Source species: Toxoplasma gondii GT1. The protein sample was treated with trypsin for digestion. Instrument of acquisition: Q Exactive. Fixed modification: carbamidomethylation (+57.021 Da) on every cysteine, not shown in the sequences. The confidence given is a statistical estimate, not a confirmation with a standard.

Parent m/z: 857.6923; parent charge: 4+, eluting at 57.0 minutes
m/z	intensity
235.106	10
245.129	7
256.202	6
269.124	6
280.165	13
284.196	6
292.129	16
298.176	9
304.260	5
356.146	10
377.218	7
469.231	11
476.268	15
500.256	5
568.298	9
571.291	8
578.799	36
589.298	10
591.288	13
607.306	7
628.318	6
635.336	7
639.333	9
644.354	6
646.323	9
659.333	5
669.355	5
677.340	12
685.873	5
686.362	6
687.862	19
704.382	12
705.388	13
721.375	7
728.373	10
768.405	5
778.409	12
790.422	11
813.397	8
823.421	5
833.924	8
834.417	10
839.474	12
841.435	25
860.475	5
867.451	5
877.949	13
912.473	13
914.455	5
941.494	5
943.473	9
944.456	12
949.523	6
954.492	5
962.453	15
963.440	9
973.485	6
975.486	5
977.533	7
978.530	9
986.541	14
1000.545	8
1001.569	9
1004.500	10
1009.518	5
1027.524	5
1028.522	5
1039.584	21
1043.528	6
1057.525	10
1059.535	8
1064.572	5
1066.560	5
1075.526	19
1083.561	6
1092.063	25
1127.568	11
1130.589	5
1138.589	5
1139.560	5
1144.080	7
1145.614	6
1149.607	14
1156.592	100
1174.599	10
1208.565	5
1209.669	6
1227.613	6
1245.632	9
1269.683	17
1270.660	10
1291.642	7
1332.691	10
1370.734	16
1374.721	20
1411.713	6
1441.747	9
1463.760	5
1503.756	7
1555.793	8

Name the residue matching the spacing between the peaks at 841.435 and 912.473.
The match is alanine (A): gap 71.038, residue mass 71.037.

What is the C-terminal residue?
Arginine, symbol R.

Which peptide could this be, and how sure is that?
AYGLTTPEEIVAPSLMAQNATLPFAHIDMLGR
Match probability: 99%

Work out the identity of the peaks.
y4 476.268, y5 591.288, y6 704.382, y7 841.435, y8 912.473, y9 1059.535, y10 1156.592, y10²⁺ 578.799, y11 1269.683, y11²⁺ 635.336, y12 1370.734, y12²⁺ 685.873, y13 1441.747, y13²⁺ 721.375, y14 1555.793, y14²⁺ 778.409, y16²⁺ 877.949, y17²⁺ 943.473, y19²⁺ 1043.528, y20²⁺ 1092.063, y20³⁺ 728.373, y21²⁺ 1127.568, b2 235.106, b3 292.129, b6 607.306, b9 962.453, b10 1075.526, b11 1174.599, b12 1245.632, y7-H2O 823.421, y10-H2O 1138.589, y10-NH3 1139.560, y12-NH3²⁺ 677.340, y15-NH3²⁺ 833.924, y20-NH3²⁺ 1083.561, y28-NH3²⁺ 1503.756, b6-H2O 589.298, b7-H2O 686.362, b10-H2O 1057.525, b12-H2O 1227.613, b14-H2O 1411.713, internal LM 245.129, internal PSL-H2O 280.165, internal IVA 284.196, internal PSL 298.176, internal PEE 356.146, internal PEEI 469.231, internal PSLMA 500.256, internal PEEIV 568.298, internal PEEIVA 639.333

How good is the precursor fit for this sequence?
Calculation gives m/z 857.6902, hence an error of +2.5 ppm.